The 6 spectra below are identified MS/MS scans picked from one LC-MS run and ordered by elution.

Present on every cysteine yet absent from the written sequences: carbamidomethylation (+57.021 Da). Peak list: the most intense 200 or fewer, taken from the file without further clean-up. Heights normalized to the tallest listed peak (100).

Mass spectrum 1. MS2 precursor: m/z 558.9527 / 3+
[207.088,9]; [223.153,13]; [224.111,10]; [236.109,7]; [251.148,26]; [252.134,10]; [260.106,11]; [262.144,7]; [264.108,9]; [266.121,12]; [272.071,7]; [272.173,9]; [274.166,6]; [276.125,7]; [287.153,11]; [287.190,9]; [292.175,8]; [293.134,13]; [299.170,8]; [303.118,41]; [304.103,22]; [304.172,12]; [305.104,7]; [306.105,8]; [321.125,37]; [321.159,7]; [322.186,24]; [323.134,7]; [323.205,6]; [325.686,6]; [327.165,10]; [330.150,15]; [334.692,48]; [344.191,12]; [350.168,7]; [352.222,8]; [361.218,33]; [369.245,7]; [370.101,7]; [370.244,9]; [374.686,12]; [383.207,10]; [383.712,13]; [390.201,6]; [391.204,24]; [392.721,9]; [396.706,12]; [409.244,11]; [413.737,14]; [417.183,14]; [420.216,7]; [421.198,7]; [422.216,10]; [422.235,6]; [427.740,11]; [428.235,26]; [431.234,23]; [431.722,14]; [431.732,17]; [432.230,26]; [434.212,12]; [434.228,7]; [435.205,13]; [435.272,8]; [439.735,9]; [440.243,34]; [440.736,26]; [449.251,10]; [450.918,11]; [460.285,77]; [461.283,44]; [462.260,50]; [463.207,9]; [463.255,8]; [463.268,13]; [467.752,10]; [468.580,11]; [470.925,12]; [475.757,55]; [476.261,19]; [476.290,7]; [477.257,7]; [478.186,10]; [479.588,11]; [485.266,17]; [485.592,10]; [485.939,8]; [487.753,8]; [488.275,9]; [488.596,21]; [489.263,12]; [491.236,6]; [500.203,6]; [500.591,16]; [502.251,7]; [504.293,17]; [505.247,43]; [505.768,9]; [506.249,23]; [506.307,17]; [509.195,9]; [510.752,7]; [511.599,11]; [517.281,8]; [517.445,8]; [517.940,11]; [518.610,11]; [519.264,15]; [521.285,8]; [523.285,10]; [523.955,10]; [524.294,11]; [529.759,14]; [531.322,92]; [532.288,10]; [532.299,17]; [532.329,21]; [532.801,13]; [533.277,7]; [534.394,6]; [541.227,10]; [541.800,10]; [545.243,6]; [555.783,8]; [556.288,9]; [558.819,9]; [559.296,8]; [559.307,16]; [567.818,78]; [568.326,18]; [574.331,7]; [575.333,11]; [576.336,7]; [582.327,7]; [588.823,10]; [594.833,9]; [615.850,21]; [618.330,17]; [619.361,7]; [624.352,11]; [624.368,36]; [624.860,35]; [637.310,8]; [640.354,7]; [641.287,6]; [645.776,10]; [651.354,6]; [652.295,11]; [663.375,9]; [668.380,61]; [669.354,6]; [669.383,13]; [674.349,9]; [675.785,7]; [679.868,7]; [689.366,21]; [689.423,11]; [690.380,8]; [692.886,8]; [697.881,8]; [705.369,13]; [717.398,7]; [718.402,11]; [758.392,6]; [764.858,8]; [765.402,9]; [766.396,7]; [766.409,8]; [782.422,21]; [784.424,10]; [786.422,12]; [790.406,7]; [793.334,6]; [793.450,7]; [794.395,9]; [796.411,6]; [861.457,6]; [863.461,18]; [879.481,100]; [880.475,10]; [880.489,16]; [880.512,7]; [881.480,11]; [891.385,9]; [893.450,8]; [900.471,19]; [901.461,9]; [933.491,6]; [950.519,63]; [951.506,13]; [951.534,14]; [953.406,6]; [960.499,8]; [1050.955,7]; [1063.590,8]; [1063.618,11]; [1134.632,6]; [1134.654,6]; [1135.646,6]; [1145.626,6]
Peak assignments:
mz,ion
431.234,y7-H2O++
431.732,y7-H2O++ iso1
440.243,y7++
475.757,y8++
476.261,y8++ iso1
690.380,y13++
782.422,y15++
879.481,y7
880.489,y7 iso1
933.491,y8-NH3
950.519,y8
Peptide call: (pyro)-QPSSATGIAYDPLMLK (confidence 0.90)
Chemical formula: C75H119N17O24S | Order taken from the database: P2-S3, S4-I8, Y10-K16

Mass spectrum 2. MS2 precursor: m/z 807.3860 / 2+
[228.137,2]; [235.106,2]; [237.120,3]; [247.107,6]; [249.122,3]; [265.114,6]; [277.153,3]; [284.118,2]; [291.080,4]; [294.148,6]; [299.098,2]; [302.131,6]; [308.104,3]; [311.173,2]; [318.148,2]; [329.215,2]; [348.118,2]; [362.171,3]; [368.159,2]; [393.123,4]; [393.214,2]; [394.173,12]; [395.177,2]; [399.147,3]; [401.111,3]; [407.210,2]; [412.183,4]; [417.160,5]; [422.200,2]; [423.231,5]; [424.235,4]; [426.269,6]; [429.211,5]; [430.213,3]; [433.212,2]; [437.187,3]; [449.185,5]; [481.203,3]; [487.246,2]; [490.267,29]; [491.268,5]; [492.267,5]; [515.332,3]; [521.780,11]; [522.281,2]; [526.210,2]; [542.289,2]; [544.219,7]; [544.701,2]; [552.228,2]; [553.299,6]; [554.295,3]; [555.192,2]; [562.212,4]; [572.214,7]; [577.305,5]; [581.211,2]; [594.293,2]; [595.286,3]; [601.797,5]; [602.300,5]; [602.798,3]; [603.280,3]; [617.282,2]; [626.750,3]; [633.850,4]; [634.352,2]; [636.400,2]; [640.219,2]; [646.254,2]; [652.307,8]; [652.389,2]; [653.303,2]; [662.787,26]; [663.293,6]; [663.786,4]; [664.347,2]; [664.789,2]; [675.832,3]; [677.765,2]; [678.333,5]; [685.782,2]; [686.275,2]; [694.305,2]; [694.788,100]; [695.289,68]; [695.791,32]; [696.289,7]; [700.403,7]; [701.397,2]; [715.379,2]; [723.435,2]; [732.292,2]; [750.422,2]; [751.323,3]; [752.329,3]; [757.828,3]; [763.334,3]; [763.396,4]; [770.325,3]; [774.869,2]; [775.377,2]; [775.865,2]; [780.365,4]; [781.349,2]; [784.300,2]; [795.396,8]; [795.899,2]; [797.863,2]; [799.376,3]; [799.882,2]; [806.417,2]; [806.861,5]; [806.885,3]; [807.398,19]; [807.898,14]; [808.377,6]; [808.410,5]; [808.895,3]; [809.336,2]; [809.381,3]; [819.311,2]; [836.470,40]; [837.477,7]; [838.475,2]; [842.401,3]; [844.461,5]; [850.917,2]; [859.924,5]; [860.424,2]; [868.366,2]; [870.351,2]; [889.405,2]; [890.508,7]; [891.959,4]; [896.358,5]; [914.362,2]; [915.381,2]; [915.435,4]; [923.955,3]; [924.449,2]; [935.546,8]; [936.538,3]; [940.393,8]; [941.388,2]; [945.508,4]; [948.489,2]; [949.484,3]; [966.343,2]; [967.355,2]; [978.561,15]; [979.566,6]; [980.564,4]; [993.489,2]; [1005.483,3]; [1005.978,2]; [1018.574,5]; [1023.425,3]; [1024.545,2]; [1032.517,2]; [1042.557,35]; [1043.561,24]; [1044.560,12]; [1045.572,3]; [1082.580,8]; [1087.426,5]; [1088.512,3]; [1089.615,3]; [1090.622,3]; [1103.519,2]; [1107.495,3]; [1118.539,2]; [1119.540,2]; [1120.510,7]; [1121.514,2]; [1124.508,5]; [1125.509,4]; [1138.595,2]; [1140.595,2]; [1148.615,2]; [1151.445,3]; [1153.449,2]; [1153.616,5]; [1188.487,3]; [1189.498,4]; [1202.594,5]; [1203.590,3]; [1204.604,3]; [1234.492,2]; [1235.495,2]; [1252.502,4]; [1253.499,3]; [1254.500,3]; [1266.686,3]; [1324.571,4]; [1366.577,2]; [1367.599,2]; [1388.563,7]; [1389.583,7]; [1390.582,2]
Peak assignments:
mz,ion
237.120,a2
247.107,b2-H2O
265.114,b2
294.148,y2
329.215,y3-CH4SO
393.214,y3
394.173,b3-H2O
395.177,b3-H2O iso1
412.183,b3
426.269,y4-CH4SO
490.267,y4
491.268,y4 iso1
521.780,y10++
522.281,y10++ iso1
544.219,a4
553.299,int(PTGSPI)
554.295,int(PIPVM(ox))
572.214,b4
601.797,y11++
602.300,y11++ iso1
602.798,y11++ iso2
700.403,y6
723.435,y7-CH4SO
770.325,b6
809.336,b7-H2O
844.461,y8
896.358,b8-H2O
914.362,b8
945.508,y9
978.561,y10-CH4SO
979.566,y10-CH4SO iso1
980.564,y10-CH4SO iso2
1024.545,y10-H2O
1042.557,y10
1043.561,y10 iso1
1044.560,y10 iso2
1045.572,y10 iso3
1124.508,b10
1125.509,b10 iso1
1138.595,y11-CH4SO
1202.594,y11
1203.590,y11 iso1
Peptide call: YTFCPTGSPIPVM(ox)K (confidence 0.99)
Chemical formula: C73H112N16O21S2 | Order taken from the database: Y1-T2, G7-S8, P9-I10, M13-K14
Likely interfering peptide: IIPGFM(ox)CQGGDFTR, charge 2, m/z 807.87; its peaks: y3 423.231, y5 595.286, y6 652.307, y7 780.365, y8 940.393, y9 1087.426, y10 1234.492, y12 1388.563

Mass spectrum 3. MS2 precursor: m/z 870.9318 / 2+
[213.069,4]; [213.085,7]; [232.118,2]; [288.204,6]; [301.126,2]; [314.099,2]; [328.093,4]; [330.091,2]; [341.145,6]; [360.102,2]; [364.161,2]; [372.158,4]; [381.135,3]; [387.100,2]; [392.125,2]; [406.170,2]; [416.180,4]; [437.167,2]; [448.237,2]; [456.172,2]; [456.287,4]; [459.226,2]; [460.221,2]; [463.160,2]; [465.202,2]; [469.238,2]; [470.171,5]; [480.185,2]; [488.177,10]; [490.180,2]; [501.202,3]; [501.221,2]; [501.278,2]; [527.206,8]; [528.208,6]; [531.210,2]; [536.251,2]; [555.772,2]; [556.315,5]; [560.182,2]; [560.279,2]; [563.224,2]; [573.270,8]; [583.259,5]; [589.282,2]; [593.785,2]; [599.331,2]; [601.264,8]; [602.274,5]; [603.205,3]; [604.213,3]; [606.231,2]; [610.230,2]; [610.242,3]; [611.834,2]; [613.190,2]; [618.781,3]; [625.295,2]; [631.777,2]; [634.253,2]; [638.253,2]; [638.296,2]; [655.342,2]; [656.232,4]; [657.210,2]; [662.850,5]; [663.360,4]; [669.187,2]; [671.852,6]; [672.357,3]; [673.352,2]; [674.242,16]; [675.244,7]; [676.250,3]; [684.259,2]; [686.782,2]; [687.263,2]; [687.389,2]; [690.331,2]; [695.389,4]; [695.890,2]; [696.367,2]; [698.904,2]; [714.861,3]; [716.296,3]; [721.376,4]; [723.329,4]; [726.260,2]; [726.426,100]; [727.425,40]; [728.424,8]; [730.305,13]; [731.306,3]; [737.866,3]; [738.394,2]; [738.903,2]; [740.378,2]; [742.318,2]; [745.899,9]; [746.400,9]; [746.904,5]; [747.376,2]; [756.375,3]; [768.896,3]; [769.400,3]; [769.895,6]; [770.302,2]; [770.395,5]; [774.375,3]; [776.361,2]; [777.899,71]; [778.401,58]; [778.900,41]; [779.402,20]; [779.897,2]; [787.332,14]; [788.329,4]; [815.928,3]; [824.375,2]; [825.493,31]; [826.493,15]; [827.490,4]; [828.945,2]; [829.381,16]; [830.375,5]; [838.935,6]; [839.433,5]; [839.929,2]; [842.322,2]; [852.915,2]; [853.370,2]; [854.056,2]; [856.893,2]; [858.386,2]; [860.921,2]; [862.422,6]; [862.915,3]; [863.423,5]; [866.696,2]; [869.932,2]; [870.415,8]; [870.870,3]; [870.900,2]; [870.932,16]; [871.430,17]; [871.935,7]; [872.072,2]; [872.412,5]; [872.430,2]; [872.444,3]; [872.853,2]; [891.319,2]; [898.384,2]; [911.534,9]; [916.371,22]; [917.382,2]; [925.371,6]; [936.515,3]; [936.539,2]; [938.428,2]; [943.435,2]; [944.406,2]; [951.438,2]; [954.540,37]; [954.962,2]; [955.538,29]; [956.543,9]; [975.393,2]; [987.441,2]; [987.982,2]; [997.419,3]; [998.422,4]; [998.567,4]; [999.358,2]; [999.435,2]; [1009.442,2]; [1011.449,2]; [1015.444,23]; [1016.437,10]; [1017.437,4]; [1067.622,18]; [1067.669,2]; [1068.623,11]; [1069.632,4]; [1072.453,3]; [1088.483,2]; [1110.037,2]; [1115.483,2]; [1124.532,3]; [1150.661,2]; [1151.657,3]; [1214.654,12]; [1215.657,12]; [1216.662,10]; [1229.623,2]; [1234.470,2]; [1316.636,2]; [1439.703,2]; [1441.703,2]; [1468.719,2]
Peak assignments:
mz,ion
213.085,int(DP)
288.204,y2
341.145,int(PDQ)
381.135,b4-H2O
456.172,int(DPDQ)
488.177,int(PDQM(ox))
527.206,b5
528.208,b5 iso1
601.264,int(PDQM(ox)I)
656.232,b6-H2O
657.210,b6-NH3
662.850,y11-H2O++
671.852,y11++
672.357,y11++ iso1
674.242,b6
675.244,b6 iso1
676.250,b6 iso2
723.329,b7-CH4SO
726.426,y6
727.425,y6 iso1
728.424,y6 iso2
730.305,int(PDQM(ox)IE)
731.306,int(PDQM(ox)IE) iso1
745.899,y13-CH4SO++
746.400,y13-CH4SO++ iso1
746.904,y13-CH4SO++ iso2
768.896,y13-H2O++
769.400,y13-NH3++
770.302,b7-NH3
777.899,y13++
778.401,y13++ iso1
778.900,y13++ iso2
779.402,y13++ iso3
787.332,b7
788.329,b7 iso1
825.493,y7
826.493,y7 iso1
827.490,y7 iso2
838.935,precursor-CH4SO++
839.433,precursor-CH4SO++ iso1
839.929,precursor-CH4SO++ iso2
862.422,precursor-NH3++
870.932,precursor++
871.430,precursor++ iso1
871.935,precursor++ iso2
872.430,precursor++ iso3
916.371,b8
917.382,b8 iso1
936.515,y8-H2O
951.438,b9-CH4SO
954.540,y8
955.538,y8 iso1
956.543,y8 iso2
987.441,a9
997.419,b9-H2O
998.422,b9-NH3
1015.444,b9
1067.622,y9
1068.623,y9 iso1
1069.632,y9 iso2
1150.661,y10-CH4SO
1214.654,y10
1215.657,y10 iso1
1216.662,y10 iso2
1439.703,y12-H2O
Peptide call: ADPDQM(ox)IEVPNNIIR (confidence 0.99)
Chemical formula: C73H121N21O26S | Order taken from the database: A1-D2, P3-D4, P10-I13, I14-R15

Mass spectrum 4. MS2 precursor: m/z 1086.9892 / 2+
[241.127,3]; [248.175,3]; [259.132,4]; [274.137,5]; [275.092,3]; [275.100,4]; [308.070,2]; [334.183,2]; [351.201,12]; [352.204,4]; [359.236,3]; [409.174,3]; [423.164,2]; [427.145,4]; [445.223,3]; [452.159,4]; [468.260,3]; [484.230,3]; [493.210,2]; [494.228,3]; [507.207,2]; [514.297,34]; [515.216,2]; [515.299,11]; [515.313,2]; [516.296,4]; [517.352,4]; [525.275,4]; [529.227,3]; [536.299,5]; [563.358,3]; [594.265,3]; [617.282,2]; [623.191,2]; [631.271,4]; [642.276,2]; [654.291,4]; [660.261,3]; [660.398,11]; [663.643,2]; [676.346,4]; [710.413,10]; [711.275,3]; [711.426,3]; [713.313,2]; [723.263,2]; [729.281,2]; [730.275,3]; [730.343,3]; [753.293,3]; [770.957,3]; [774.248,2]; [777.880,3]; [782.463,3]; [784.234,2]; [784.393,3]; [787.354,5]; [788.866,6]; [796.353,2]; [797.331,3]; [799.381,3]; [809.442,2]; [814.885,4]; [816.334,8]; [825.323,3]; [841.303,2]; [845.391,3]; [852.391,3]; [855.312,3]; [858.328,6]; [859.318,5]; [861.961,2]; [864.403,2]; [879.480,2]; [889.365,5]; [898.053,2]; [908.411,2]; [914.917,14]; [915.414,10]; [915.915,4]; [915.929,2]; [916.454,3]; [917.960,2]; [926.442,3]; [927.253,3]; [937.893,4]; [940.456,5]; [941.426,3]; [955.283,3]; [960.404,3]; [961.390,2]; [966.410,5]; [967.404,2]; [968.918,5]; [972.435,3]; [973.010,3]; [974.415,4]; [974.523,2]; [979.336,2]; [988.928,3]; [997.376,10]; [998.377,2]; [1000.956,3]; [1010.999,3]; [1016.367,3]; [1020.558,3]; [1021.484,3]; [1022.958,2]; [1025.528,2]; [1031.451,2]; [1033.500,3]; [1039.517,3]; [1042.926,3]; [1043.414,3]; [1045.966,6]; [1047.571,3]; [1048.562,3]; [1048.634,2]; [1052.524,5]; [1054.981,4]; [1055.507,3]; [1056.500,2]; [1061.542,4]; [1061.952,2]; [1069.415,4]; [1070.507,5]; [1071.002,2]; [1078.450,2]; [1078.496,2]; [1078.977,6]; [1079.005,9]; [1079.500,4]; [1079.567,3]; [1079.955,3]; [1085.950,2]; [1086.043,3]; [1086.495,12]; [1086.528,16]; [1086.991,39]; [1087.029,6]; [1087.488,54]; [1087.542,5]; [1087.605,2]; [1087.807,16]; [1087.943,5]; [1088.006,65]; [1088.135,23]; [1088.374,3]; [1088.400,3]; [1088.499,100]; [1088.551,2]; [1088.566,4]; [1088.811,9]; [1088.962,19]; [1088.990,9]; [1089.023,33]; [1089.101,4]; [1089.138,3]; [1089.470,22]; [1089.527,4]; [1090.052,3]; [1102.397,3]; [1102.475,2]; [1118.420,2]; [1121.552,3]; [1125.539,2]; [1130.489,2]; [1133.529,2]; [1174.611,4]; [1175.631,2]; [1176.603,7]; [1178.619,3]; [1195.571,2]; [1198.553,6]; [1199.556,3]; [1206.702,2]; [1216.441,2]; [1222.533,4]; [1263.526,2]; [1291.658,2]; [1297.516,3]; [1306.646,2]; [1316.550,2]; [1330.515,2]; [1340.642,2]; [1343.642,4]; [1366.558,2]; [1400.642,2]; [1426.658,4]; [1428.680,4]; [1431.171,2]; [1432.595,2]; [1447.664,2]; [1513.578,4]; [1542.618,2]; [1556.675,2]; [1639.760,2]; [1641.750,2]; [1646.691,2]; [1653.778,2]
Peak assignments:
mz,ion
351.201,y3
352.204,y3 iso1
563.358,y5
660.398,y6
730.343,y14-H2O++
753.293,b6
966.410,y17++
997.376,b8
998.377,b8 iso1
1061.542,y10-H2O
1079.567,y10
1086.991,precursor++
1087.488,precursor++ iso1
1176.603,y11
1366.558,b12
1513.578,b13
Peptide call: IQFM(ox)CGEDPSNAM(ox)PVIFGK (confidence 0.90)
Chemical formula: C94H145N23O30S3 | Order taken from the database: I1-Q2, F3-G6, E7-D8, S10-A12, V15-I16, F17-K19

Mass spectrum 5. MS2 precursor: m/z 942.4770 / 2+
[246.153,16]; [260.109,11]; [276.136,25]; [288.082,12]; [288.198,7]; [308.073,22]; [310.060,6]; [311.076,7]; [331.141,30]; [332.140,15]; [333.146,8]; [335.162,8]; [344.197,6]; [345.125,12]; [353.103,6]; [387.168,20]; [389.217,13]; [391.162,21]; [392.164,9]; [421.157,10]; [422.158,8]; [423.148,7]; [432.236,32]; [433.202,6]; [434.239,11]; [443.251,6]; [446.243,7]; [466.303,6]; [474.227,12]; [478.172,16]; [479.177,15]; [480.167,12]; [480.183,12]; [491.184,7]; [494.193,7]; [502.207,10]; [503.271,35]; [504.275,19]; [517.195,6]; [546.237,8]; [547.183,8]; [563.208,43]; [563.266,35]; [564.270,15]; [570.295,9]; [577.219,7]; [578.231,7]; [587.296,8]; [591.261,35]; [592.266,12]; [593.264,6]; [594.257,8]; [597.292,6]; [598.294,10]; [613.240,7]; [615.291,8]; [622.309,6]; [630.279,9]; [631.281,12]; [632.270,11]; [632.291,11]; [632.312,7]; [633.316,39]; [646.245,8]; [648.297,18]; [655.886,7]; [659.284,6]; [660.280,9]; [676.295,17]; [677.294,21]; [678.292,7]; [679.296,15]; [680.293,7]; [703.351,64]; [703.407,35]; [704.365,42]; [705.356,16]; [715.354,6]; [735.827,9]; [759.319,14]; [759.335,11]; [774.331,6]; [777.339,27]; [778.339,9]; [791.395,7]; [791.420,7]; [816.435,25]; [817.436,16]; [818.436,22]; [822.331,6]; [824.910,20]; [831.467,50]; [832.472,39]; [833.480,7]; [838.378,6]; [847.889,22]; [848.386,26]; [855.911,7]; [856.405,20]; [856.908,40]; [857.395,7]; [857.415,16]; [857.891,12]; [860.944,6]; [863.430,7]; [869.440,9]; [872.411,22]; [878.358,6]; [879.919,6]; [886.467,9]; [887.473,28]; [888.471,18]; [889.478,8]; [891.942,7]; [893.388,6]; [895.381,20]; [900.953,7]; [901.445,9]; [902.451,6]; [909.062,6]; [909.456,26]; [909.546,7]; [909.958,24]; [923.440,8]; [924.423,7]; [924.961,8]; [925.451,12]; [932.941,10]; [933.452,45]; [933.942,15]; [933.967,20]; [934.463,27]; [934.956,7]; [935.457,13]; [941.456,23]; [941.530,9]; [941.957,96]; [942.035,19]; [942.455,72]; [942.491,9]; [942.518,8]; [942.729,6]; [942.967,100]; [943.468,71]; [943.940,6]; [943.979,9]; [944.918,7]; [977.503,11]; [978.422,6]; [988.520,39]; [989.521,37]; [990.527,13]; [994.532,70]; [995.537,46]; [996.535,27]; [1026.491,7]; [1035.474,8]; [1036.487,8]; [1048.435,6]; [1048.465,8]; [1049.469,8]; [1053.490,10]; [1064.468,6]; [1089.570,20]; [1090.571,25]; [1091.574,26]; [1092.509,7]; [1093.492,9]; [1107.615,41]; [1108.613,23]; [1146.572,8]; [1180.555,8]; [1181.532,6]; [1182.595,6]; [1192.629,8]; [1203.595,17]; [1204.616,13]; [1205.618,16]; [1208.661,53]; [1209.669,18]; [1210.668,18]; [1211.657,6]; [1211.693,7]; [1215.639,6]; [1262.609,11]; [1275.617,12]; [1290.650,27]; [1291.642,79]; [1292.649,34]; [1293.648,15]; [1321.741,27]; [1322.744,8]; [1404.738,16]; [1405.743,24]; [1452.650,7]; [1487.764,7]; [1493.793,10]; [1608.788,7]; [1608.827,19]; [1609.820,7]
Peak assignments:
mz,ion
246.153,y2
276.136,b2
391.162,b3
392.164,b3 iso1
659.284,b5-NH3
676.295,b5
933.452,precursor-H2O++
933.967,precursor-NH3++
934.463,precursor-NH3++ iso1
1208.661,y11
1209.669,y11 iso1
1210.668,y11 iso2
1493.793,y13
1608.827,y14
1609.820,y14 iso1
Peptide call: M(ox)KDREALFNEFVAAAR (confidence 0.85); none of these (confidence 0.15)
Chemical formula: C82H130N24O25S | Order taken from the database: M1-K2, R4-E5, A6-A14, A15-R16
Likely interfering peptide: AVCM(ox)LSNTTAIAEAWAR, charge 2, m/z 940.95; its peaks: b3 331.141, y3 432.236, b4 478.172, y4 503.271, b5 591.261, y5 632.312, b6 678.292, y6 703.351, y7 816.435, y8 887.473, y9 988.520

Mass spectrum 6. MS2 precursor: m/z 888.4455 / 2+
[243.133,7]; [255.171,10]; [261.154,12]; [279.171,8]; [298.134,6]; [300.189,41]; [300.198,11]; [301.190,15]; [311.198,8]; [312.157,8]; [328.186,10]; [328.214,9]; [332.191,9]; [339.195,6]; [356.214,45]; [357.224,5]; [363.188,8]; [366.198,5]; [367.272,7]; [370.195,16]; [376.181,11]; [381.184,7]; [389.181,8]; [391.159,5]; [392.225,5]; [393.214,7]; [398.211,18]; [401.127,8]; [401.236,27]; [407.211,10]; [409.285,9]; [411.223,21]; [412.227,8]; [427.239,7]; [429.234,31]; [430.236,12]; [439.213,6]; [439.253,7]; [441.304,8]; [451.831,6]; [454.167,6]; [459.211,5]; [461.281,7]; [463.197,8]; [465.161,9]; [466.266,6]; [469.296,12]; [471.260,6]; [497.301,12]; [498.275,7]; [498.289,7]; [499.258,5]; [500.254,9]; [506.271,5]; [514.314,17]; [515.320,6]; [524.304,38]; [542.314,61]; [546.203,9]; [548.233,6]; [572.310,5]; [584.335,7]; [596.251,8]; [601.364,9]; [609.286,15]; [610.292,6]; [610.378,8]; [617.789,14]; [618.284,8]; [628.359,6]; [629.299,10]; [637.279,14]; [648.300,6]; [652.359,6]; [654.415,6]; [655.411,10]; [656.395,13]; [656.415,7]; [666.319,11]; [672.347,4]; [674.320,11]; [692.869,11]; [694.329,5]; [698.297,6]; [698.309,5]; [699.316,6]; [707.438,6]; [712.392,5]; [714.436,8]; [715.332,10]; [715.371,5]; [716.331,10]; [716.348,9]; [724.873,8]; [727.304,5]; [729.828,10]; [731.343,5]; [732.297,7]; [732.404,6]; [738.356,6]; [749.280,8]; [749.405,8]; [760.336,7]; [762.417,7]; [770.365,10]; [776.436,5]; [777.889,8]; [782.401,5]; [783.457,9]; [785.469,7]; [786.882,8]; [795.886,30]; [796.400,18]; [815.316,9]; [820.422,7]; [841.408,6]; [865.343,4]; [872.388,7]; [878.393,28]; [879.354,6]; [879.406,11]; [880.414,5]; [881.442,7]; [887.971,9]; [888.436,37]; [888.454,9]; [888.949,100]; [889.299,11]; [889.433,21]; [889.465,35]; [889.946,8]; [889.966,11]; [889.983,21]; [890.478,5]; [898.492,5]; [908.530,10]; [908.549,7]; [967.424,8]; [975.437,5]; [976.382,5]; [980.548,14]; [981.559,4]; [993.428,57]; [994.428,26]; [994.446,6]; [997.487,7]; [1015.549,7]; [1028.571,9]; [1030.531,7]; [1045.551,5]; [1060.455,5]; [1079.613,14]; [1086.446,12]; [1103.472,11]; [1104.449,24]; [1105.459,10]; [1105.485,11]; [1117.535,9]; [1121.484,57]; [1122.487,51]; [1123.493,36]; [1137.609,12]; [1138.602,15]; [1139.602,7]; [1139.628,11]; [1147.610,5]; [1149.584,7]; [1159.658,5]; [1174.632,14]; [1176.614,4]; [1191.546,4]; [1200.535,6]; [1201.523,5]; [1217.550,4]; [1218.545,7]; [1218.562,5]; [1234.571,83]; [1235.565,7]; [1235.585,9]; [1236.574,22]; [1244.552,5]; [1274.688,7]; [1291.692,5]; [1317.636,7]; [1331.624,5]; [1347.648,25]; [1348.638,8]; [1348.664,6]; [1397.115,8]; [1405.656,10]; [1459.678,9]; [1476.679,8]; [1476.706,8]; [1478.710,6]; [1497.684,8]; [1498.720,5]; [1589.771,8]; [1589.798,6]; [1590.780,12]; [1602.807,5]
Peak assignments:
mz,ion
243.133,int(LE)
261.154,y2
300.189,b3
301.190,b3 iso1
356.214,int(LEL)
381.184,y3-NH3
398.211,y3
401.236,a4
411.223,b4-H2O
412.227,b4-H2O iso1
429.234,b4
430.236,b4 iso1
469.296,int(LELL)
499.258,y4
524.304,b5-H2O
542.314,b5
609.286,y10-NH3++
617.789,y10++
655.411,b6
656.415,b6 iso1
674.320,y11++
698.309,y6-NH3
715.332,y6
729.828,y12-H2O++
783.457,b7
786.882,y13-NH3++
878.393,y7
881.442,b8-NH3
888.436,precursor++
898.492,b8
976.382,y8-NH3
993.428,y8
994.428,y8 iso1
1103.472,y9-H2O
1104.449,y9-NH3
1105.459,y9-NH3 iso1
1121.484,y9
1122.487,y9 iso1
1123.493,y9 iso2
1217.550,y10-NH3
1218.545,y10-NH3 iso1
1218.562,y10-NH3 iso1
1234.571,y10
1235.565,y10 iso1
1347.648,y11
1459.678,y12-NH3
1476.706,y12
1497.684,b13-H2O
1498.720,b13-NH3
1589.771,y13
1590.780,y13 iso1
Peptide call: SVLELLQDYSETHNK (confidence 0.99)
Chemical formula: C77H122N20O28 | Order taken from the database: S1-V2, S10-E11, N14-K15

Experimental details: Species of origin: Mus musculus. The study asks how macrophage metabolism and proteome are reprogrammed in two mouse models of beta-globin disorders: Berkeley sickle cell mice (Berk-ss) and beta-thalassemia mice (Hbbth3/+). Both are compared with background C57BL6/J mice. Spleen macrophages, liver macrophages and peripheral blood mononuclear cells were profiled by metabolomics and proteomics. Conditions of this sample: material: spleen macrophages; health: beta-thalassemia; genotype: Hbbth3/+ (heterozygous beta1/beta2 globin deletion). Enzyme: trypsin. Instrument for these spectra: timsTOF Pro 2.